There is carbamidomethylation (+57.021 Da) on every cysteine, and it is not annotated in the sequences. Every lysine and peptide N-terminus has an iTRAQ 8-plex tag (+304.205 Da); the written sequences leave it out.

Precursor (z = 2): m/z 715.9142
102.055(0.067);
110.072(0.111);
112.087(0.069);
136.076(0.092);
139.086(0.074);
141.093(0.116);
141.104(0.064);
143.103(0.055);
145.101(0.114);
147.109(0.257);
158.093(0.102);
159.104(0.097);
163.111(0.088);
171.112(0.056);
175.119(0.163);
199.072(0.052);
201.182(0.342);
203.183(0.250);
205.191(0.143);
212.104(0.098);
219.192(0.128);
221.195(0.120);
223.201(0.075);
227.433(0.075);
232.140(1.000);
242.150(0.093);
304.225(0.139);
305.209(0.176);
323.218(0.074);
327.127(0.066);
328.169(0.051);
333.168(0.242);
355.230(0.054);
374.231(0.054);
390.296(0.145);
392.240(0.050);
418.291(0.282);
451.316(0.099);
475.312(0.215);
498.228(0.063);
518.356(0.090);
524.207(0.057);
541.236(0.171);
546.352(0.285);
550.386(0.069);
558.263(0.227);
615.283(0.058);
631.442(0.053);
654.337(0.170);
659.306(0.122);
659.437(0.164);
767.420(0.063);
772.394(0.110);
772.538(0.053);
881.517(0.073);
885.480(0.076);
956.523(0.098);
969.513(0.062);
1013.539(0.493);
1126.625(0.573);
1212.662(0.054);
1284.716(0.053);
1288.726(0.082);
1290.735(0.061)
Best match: LGAILTPNDGR 0.99
Modifications: only the fixed ones
Molecular formula: C55[13C]7H107N18[15N]O19
Calculated mass: 1429.8196 Da
Precursor error: -4.0 ppm
Bonds covered: 8 of 10
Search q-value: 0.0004
Matched peaks:
102.055(0.067) (none);
110.072(0.111) (none);
112.087(0.069) (imm R-NH3);
136.076(0.092) (none);
139.086(0.074) (none);
141.093(0.116) (none);
141.104(0.064) (none);
143.103(0.055) (none);
145.101(0.114) (none);
147.109(0.257) (none);
158.093(0.102) (y1-NH3);
159.104(0.097) (none);
163.111(0.088) (none);
171.112(0.056) (none);
175.119(0.163) (y1);
199.072(0.052) (none);
201.182(0.342) (none);
203.183(0.250) (none);
205.191(0.143) (none);
212.104(0.098) (internal PN);
219.192(0.128) (none);
221.195(0.120) (none);
223.201(0.075) (none);
227.433(0.075) (none);
232.140(1.000) (y2);
242.150(0.093) (internal GAI);
304.225(0.139) (none);
305.209(0.176) (none);
323.218(0.074) (none);
327.127(0.066) (internal PND);
328.169(0.051) (none);
333.168(0.242) (none);
355.230(0.054) (none);
374.231(0.054) (none);
390.296(0.145) (a1);
392.240(0.050) (none);
418.291(0.282) (b1);
451.316(0.099) (none);
475.312(0.215) (b2);
498.228(0.063) (none);
518.356(0.090) (a3);
524.207(0.057) (none);
541.236(0.171) (y5-NH3);
546.352(0.285) (b3);
550.386(0.069) (none);
558.263(0.227) (y5);
615.283(0.058) (none);
631.442(0.053) (a4);
654.337(0.170) (none);
659.306(0.122) (y6);
659.437(0.164) (b4);
767.420(0.063) (none);
772.394(0.110) (y7);
772.538(0.053) (b5);
881.517(0.073) (none);
885.480(0.076) (y8);
956.523(0.098) (y9);
969.513(0.062) (none);
1013.539(0.493) (y10);
1126.625(0.573) (none);
1212.662(0.054) (none);
1284.716(0.053) (none);
1288.726(0.082) (none);
1290.735(0.061) (none)

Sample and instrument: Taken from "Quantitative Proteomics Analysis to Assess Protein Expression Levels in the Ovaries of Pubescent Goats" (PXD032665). The analysed material came from Capra hircus. Sample conditions: strain: Anhui white goat; material: ovary; itraq mix: prepubertal and pubertal ovaries. Protein digestion was performed with trypsin. What were the spectra measured on? Q Exactive HF.